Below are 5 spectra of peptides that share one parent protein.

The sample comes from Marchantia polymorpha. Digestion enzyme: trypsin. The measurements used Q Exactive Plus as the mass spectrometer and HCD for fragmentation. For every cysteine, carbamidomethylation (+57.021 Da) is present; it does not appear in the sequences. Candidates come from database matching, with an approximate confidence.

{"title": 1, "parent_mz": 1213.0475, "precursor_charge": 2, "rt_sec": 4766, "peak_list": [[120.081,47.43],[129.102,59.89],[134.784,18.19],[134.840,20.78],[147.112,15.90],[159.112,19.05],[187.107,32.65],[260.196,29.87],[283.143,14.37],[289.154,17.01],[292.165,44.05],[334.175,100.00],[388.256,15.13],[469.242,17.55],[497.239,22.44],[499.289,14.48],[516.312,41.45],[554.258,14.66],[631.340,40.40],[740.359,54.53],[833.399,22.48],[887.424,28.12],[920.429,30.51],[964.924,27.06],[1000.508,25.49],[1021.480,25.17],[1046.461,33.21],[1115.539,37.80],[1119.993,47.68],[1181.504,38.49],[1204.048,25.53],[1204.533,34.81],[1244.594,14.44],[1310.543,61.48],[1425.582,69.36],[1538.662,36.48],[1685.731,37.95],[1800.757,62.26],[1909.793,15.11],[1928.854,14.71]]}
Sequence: SVFYKDFLDECTSSDDQQLK
Estimated confidence: high
Fragment assignments: y1 147.112; y2 260.196; y3 388.256; y4 516.312; y5 631.340; y7 833.399; y8 920.429; y9 1021.480; y10 1181.504; y11 1310.543; y12 1425.582; y13 1538.662; y14 1685.731; y15 1800.757; y16 1928.854; y16 2+ 964.924; y17 2+ 1046.461; y18 2+ 1119.993; b2 187.107; b3 334.175; b4 497.239; b6 740.359; b7 887.424; b8 1000.508; b9 1115.539; b10 1244.594; b16 1909.793; y1-H2O 129.102; y4-NH3 499.289; a2 159.112; a4 469.242; precursor-H2O 2+ 1204.048; precursor-NH3 2+ 1204.533; internal YK 292.165; internal FYKD 554.258; imm F 120.081

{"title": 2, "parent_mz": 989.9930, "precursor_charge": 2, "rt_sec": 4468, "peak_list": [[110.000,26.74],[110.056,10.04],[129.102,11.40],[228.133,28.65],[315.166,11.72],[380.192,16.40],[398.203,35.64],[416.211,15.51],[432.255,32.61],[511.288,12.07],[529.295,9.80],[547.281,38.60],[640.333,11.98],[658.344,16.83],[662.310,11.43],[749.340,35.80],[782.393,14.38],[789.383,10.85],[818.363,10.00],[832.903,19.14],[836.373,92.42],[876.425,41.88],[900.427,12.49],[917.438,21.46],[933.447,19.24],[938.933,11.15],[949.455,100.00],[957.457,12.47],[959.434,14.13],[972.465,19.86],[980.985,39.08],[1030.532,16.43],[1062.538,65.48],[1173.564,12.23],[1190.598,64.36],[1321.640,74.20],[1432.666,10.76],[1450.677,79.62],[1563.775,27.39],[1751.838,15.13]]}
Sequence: LNSTLEMQILSSDDREK
Estimated confidence: high
Fragment assignments: y3 432.255; y4 547.281; y5 662.310; y6 749.340; y7 836.373; y8 949.455; y9 1062.538; y10 1190.598; y11 1321.640; y12 1450.677; y13 1563.775; y13 2+ 782.393; y14 2+ 832.903; y15 1751.838; y15 2+ 876.425; y16 2+ 933.447; b2 228.133; b3 315.166; b4 416.211; b5 529.295; b6 658.344; b7 789.383; b8 917.438; y1-H2O 129.102; y7-H2O 818.363; y10-NH3 1173.564; y12-H2O 1432.666; b4-H2O 398.203; b5-H2O 511.288; b6-H2O 640.333; precursor-H2O 2+ 980.985

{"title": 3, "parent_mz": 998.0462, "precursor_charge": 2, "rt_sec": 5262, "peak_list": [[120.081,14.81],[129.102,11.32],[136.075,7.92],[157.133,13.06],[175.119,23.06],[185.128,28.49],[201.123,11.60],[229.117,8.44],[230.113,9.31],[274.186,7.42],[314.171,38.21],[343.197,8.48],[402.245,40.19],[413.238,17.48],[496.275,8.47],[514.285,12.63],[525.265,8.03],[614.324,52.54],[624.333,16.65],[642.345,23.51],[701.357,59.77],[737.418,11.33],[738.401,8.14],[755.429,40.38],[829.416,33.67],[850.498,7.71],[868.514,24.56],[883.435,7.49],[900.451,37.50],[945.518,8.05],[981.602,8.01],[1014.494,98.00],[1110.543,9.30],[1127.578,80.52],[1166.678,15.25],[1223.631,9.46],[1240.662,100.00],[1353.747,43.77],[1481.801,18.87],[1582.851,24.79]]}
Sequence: ALEVTQILLNAQSPDGAVR
Estimated confidence: high
Fragment assignments: y1 175.119; y2 274.186; y4 402.245; y6 614.324; y7 701.357; y8 829.416; y9 900.451; y10 1014.494; y11 1127.578; y12 1240.662; y13 1353.747; y14 1481.801; y15 1582.851; b2 185.128; b3 314.171; b4 413.238; b5 514.285; b6 642.345; b7 755.429; b8 868.514; b9 981.602; b11 1166.678; y11-NH3 1110.543; y12-NH3 1223.631; b5-H2O 496.275; b6-H2O 624.333; b7-H2O 737.418; b7-NH3 738.401; b8-H2O 850.498; a2 157.133; internal VT 201.123; internal EV 229.117; internal TQ 230.113; internal TQI 343.197

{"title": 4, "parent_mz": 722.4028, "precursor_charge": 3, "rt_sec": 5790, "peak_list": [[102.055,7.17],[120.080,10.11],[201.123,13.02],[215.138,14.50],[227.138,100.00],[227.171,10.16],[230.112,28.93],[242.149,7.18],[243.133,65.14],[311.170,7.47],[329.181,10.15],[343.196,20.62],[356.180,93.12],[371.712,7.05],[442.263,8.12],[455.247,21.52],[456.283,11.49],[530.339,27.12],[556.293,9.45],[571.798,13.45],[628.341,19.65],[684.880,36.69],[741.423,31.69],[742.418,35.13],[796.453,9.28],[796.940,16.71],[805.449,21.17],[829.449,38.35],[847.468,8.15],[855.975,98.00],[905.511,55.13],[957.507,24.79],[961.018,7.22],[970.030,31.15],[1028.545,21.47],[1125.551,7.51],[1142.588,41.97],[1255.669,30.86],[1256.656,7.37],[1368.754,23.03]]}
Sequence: (+42.01)-ALEVTQILLNAQSPDGAVRK
Estimated confidence: high
Fragment assignments: y5 530.339; y7 742.418; y7 2+ 371.712; y8 829.449; y9 957.507; y10 1028.545; y11 1142.588; y11 2+ 571.798; y12 1255.669; y12 2+ 628.341; y13 1368.754; y13 2+ 684.880; y14 2+ 741.423; y15 2+ 805.449; y16 2+ 855.975; y17 2+ 905.511; y18 2+ 970.030; b2 227.138; b3 356.180; b4 455.247; b5 556.293; y11-NH3 1125.551; y15-H2O 2+ 796.453; y15-NH3 2+ 796.940; y16-NH3 2+ 847.468; y18-H2O 2+ 961.018; internal VT 201.123; internal LE-CO 215.138; internal TQ 230.112; internal QI 242.149; internal LE 243.133; internal VTQ-H2O 311.170; internal VTQ 329.181; internal TQI 343.196; internal VTQI 442.263; internal TQIL 456.283; imm E 102.055

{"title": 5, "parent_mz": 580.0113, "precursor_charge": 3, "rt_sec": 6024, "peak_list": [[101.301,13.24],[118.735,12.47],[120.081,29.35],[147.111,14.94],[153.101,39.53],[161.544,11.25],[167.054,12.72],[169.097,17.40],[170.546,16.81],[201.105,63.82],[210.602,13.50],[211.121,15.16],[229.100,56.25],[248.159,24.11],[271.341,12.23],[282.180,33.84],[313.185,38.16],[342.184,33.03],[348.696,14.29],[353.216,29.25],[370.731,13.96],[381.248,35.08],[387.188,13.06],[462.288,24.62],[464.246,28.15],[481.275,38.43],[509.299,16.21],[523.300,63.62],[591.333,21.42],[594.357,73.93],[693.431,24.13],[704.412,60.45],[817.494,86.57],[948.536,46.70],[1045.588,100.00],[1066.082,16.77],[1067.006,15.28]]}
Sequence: QALPALVPMLLETLTK
Estimated confidence: high
Fragment assignments: y1 147.111; y2 248.159; y4 462.288; y5 591.333; y6 704.412; y7 817.494; y8 948.536; y9 1045.588; y9 2+ 523.300; b3 313.185; b5 481.275; b6 594.357; b7 693.431; b5-NH3 464.246; internal PA 169.097; internal PM-CO 201.105; internal PM 229.100; internal ALP 282.180; internal PML 342.184; internal ALPA 353.216; internal PALV 381.248

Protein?
Importin N-terminal domain-containing protein (AXG93_369s1380, A0A176VSM4).

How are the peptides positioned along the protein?
ALEVTQILLNAQSPDGAVR (2-20), ALEVTQILLNAQSPDGAVRK (2-21), QALPALVPMLLETLTK (320-335), LNSTLEMQILSSDDREK (560-576), SVFYKDFLDECTSSDDQQLK (839-858).

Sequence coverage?
Of the 874 residues in the protein, the peptides cover 73, or 8%.